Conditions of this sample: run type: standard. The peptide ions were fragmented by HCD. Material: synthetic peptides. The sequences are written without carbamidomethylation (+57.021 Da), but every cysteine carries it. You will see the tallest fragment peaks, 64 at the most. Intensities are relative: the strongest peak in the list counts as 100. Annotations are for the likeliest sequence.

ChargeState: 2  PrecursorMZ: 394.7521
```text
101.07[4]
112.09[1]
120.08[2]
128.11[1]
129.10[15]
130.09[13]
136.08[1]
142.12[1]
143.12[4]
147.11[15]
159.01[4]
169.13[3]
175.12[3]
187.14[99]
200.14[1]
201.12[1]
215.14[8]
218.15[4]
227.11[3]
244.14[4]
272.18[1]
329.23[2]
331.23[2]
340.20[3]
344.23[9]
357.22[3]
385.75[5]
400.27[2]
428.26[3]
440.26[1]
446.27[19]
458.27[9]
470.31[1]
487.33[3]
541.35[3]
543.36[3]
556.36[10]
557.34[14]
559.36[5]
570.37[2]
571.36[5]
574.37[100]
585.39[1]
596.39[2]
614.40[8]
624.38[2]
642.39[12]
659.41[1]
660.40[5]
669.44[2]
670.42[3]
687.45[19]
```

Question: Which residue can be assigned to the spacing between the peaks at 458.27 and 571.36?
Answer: That is a gap of 113.09, so it matches leucine or isoleucine (L/I) (residue mass 113.08).

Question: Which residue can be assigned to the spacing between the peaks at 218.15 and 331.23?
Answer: Taking the difference yields 113.08, in agreement with leucine or isoleucine (L/I), residue mass 113.08.

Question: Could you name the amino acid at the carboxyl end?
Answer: K (lysine).

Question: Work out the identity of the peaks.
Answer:
m/z 112.09: imm. R-NH3
m/z 129.10: y1-H2O
m/z 130.09: y1-NH3
m/z 147.11: y1
m/z 187.14: a2
m/z 200.14: y2-H2O
m/z 201.12: y2-NH3
m/z 215.14: b2
m/z 218.15: y2
m/z 244.14: internal SR
m/z 331.23: y3
m/z 344.23: y6++
m/z 357.22: internal LSR
m/z 385.75: parent-H2O++
m/z 428.26: internal SRLA
m/z 440.26: b4-H2O
m/z 458.27: b4
m/z 470.31: y4-NH3
m/z 487.33: y4
m/z 543.36: a5
m/z 556.36: y5-H2O
m/z 557.34: y5-NH3
m/z 571.36: b5
m/z 574.37: y5
m/z 614.40: a6
m/z 624.38: b6-H2O
m/z 642.39: b6
m/z 669.44: y6-H2O
m/z 670.42: y6-NH3
m/z 687.45: y6

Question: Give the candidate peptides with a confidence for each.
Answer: TLSRLAK [very high, 99%]

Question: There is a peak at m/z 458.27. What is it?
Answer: At m/z 458.27: b4, corresponding to the first 4 residues (TLSR), charge 1+.

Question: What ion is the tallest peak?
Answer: The peak at m/z 574.37 comes from y5, that is, the last 5 residues (SRLAK), charge 1+.

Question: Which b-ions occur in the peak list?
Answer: b2, b4, b5 and b6.